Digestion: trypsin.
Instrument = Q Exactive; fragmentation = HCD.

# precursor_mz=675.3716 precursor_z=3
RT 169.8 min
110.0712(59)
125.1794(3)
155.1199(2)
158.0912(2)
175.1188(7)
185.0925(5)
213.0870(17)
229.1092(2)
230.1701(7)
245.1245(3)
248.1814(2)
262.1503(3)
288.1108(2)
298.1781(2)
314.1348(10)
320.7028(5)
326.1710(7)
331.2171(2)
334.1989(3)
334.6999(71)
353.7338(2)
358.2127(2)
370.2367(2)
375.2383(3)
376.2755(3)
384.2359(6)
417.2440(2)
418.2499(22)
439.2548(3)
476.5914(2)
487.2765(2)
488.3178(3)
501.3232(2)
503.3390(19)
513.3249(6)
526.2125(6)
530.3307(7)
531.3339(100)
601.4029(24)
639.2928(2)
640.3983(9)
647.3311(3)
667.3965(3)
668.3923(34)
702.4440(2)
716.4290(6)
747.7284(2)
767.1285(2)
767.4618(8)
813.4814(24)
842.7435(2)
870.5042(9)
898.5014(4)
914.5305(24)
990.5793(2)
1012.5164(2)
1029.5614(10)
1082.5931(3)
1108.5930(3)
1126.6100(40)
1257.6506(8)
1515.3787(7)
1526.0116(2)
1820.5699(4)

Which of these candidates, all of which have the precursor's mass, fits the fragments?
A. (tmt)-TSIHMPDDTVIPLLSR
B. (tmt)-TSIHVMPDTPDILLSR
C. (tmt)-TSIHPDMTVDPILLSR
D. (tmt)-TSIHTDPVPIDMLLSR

Option B: (tmt)-TSIHVMPDTPDILLSR.

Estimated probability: 0.99
Labelled peaks: 110.0712 is immonium H | 158.0912 is y1-NH3 | 175.1188 is y1 | 185.0925 is int PD-CO | 213.0870 is int PD | 230.1701 is whole tag | 245.1245 is y2-NH3 | 262.1503 is y2 | 314.1348 is int PDT | 326.1710 is int PDI | 331.2171 is b1 | 334.6999 is b4²⁺ | 358.2127 is y3-NH3 | 375.2383 is y3 | 384.2359 is b5²⁺ | 418.2499 is b2 | 439.2548 is int PDIL | 488.3178 is y4 | 503.3390 is a3 | 513.3249 is b3-H2O | 526.2125 is int PDTPD | 531.3339 is b3 | 601.4029 is y5 | 639.2928 is int PDTPDI | 640.3983 is a4 | 668.3923 is b4 | 716.4290 is y6 | 767.4618 is b5 | 813.4814 is y7 | 870.5042 is a6 | 898.5014 is b6 | 914.5305 is y8 | 1029.5614 is y9 | 1108.5930 is y10-H2O | 1126.6100 is y10 | 1257.6506 is y11